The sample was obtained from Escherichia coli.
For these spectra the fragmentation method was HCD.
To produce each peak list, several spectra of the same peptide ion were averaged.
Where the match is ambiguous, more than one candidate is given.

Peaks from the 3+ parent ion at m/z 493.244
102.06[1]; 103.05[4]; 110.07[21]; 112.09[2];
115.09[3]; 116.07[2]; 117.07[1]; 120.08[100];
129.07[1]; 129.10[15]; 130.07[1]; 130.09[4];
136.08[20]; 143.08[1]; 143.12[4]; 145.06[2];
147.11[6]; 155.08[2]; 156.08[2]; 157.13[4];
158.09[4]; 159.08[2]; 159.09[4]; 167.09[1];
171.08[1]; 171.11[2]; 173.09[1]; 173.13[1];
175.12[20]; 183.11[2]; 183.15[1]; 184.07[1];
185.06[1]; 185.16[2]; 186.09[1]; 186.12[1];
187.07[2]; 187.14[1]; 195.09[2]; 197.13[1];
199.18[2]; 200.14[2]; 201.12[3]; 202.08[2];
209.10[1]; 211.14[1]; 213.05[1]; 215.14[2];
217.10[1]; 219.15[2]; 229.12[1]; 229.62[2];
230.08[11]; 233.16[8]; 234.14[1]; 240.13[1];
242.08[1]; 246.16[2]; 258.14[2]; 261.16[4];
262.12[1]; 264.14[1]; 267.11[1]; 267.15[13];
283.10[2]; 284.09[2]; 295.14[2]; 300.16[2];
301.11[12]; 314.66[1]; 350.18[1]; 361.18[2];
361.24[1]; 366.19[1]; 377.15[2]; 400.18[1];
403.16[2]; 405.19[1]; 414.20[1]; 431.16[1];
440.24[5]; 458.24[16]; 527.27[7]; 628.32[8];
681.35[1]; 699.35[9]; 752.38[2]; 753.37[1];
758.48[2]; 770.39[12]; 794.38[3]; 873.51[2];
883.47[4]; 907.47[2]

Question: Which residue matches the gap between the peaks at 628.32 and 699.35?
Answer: The residue mass of alanine (A) is 71.04, which matches the gap of 71.03.

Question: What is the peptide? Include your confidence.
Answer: FFNDALAATSGHAR (prob. 99%)

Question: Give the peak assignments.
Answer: 110.07: H immonium, 112.09: R-NH3 immonium, 115.09: int(AA-CO), 117.07: int(SG-CO), 120.08: F immonium, 143.08: int(AA), 145.06: int(SG), 155.08: int(AT-H2O), 158.09: y1-NH3+, 159.08: int(DA-CO), 167.09: int(GH-CO), 173.09: int(AT), 175.12: y1+, 187.07: int(DA), 195.09: int(GH), 202.08: int(ND-CO), 209.10: int(HA), 230.08: int(ND), 246.16: y2+, 262.12: int(FN), 264.14: y5++, 267.15: a2+, 295.14: b2+, 300.16: int(DAL), 301.11: int(NDA), 314.66: y6++, 350.18: y7++, 366.19: y3-NH3+, 377.15: int(FND), 414.20: int(NDAL), 440.24: y4+, 527.27: y5+, 628.32: y6+, 681.35: y7-H2O+, 699.35: y7+, 752.38: y8-H2O+, 753.37: y8-NH3+, 770.39: y8+, 883.47: y9+

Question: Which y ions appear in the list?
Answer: y1, y2, y4, y5, y6, y7, y8 and y9.